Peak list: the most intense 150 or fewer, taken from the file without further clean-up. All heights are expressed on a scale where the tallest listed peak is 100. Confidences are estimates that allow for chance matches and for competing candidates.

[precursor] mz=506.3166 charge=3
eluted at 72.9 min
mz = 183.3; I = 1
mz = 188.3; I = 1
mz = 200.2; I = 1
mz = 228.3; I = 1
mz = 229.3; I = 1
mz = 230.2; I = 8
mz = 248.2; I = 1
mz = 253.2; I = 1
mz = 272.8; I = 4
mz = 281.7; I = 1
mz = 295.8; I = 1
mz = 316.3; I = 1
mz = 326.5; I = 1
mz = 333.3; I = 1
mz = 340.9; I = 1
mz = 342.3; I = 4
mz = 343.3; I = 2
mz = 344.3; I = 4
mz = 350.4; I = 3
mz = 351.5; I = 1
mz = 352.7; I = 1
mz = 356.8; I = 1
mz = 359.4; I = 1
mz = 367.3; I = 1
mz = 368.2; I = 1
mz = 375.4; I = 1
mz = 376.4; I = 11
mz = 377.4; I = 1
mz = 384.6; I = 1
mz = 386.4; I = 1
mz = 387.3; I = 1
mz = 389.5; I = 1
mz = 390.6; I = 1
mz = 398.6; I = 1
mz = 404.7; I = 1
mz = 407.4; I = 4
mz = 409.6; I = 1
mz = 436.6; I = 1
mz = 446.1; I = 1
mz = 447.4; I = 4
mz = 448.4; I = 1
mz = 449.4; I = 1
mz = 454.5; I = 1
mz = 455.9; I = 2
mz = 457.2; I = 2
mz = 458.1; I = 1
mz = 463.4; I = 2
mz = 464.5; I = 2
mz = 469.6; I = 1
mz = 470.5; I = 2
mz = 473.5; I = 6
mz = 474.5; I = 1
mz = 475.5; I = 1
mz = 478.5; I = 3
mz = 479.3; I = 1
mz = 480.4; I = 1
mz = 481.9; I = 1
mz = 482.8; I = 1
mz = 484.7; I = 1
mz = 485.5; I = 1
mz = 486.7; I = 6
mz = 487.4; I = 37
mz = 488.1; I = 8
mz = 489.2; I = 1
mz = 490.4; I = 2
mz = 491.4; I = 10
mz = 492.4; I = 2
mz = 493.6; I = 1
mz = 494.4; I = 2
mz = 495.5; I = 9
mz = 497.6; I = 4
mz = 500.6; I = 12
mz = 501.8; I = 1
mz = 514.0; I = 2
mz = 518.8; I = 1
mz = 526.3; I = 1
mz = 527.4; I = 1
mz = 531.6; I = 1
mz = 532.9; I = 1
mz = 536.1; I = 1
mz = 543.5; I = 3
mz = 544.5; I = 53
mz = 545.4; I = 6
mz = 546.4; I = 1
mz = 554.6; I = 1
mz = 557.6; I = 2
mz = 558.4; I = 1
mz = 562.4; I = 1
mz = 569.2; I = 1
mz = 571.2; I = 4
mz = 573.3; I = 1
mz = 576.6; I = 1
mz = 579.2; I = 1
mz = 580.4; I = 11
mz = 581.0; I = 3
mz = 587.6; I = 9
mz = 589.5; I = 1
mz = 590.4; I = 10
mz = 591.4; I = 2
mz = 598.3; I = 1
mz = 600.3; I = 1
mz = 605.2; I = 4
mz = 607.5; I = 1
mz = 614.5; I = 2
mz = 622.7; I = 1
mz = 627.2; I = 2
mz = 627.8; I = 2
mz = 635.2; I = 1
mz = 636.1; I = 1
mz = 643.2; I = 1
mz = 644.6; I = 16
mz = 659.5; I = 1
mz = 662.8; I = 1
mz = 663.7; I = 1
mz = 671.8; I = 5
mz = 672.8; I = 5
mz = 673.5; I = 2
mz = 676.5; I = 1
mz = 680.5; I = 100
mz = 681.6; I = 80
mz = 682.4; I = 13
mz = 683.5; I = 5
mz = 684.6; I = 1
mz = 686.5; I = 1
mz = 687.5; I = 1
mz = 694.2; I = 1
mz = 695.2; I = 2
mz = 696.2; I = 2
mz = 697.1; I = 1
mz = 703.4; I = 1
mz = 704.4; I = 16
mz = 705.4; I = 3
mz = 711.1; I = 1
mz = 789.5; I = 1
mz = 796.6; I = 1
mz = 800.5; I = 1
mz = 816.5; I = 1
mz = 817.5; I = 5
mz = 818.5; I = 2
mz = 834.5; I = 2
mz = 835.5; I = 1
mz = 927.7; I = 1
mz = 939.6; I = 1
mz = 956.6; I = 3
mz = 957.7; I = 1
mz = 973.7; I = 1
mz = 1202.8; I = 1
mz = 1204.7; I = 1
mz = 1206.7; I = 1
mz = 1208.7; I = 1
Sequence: [TMT6plex]-NFVNIRPAK[TMT6plex]
Reliability: near certain, 99%
Could also be: none close
Modifications: a TMT 6/10/11-plex tag on the N-terminus and a TMT 6/10/11-plex tag on K9
Elemental formula: C64[13C]8H119N17[15N]2O16
Precursor error: -0.8 ppm
Taxon: Homo sapiens
Neutral mass: 1515.928 Da
Order taken from the database: none
Peak labels: [(544.5, "y(3)"), (487.4, "b(6)^2+"), (704.4, "b(4)"), (500.6, "precursor-H2O^3+"), (376.4, "y(1)"), (590.4, "b(3)"), (491.4, "b(2)"), (587.6, "y(8)^2+"), (545.4, "y(3) isotope"), (817.5, "b(5)"), (447.4, "y(2)"), (272.8, "y(3)^2+"), (407.4, "y(5)^2+"), (344.3, "b(1)"), (705.4, "b(4) isotope"), (478.5, "b(6)-H2O^2+"), (956.6, "b(6)-NH3"), (492.4, "b(2) isotope"), (514.0, "y(7)^2+"), (464.5, "y(6)^2+"), (818.5, "b(5) isotope"), (591.4, "b(3) isotope"), (377.4, "y(1) isotope"), (957.7, "b(6)-NH3 isotope"), (448.4, "y(2) isotope")]

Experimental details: Sample origin: Homo sapiens. Cleaved with trypsin. The instrument in this experiment was Orbitrap Fusion Lumos; ions were fragmented by CID. Fragment masses are of low resolution, good to about 0.5 m/z.